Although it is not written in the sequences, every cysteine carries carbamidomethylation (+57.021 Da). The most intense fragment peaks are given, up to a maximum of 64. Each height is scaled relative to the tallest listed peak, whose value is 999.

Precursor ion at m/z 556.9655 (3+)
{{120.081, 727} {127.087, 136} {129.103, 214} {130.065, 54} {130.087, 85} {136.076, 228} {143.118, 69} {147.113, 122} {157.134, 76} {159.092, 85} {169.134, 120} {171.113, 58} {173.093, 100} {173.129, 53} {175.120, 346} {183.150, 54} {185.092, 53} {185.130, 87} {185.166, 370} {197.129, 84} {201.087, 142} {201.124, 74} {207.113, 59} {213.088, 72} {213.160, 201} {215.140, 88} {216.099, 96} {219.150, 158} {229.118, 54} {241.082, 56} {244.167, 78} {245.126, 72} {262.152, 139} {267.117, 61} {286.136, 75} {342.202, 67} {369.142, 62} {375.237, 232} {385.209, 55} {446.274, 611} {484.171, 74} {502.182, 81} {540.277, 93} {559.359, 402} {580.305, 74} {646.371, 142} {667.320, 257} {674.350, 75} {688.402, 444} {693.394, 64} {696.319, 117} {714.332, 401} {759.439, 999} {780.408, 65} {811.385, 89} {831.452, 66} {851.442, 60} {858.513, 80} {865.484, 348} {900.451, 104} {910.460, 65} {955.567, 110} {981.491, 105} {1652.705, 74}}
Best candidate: LVEEQDPVAELALSR
Probability: 0.99
PTMs: none
Formula: C72H121N19O26
Calculated monoisotopic mass: 1667.8730 Da
Mass error: +1.0 ppm
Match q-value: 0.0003
Observed mass: 1667.875 Da
Peak annotations: 175.120: y1 +R; 262.152: y2 +S; 375.237: y3 +L; 446.274: y4 +A; 559.359: y5 +L; 688.402: y6 +E; 759.439: y7 +A; 858.513: y8 +V; 955.567: y9 +P; 213.160: b2 +LV; 342.202: b3 +E; 714.332: b6 +EQD; 811.385: b7 +P; 910.460: b8 +V; 981.491: b9 +A; 245.126: y2-NH3; 696.319: b6-H2O; 185.166: a2; 143.118: internal-VA-CO; 157.134: internal-LA-CO; 169.134: internal-PV-CO; 171.113: internal-VA; 173.093: internal-AE-CO; 173.129: internal-LS-CO; 185.092: internal-DP-CO; 185.130: internal-LA; 197.129: internal-PV; 201.087: internal-AE; 201.124: internal-LS; 213.088: internal-DP; 229.118: internal-VE; 385.209: internal-AELA; 502.182: internal-EEQD

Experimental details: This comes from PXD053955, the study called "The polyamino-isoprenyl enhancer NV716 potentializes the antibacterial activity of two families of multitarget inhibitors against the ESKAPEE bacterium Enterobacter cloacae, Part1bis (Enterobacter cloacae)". Sample source (organism): Enterobacter cloacae. Sample details: strain: ATCC 23355; material: cell lysate; extract: streptavidin enrichment of click-labelled proteins. The proteins underwent trypsin digestion. The peptides were measured on Q Exactive Plus. Where isotope peaks gave a fragment's charge, it was converted to its singly charged m/z.